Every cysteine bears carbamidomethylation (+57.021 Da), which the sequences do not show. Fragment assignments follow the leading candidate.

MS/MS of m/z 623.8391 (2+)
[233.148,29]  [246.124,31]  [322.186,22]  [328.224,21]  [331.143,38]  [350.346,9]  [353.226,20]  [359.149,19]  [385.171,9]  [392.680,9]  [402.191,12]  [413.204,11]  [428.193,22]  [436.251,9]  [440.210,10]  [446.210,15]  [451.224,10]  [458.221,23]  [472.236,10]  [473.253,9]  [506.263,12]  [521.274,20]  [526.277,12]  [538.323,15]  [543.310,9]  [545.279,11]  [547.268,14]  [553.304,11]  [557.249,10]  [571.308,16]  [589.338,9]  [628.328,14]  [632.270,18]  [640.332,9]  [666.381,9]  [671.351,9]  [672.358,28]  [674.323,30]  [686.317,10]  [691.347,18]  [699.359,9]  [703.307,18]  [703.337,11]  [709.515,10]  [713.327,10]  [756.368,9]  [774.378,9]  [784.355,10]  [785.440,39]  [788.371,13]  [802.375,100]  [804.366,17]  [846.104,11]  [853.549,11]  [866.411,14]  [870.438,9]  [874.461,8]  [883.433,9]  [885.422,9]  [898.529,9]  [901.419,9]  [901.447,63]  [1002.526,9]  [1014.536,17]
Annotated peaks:
233.148 y2
328.224 y3-H2O
331.143 b3
446.210 int(ACIT)
545.279 b5
674.323 b6
774.378 a7
784.355 b7-H2O
785.440 y7-H2O
802.375 b7
883.433 b8-H2O
898.529 y8-H2O
901.447 b8
1014.536 b9
Likeliest peptide: VACITEQVLTL (prob. 99%)
Molecular formula: C54H95N13O18S
Mass error: -0.2 ppm
Matched intensity: 38%
Backbone bonds with an ion: 6 of 10
Specificity: one end was not made by the enzyme
Order taken from the database: V1-C3, I4-T5, T10-L11

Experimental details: Sample: Homo sapiens. Digested with trypsin.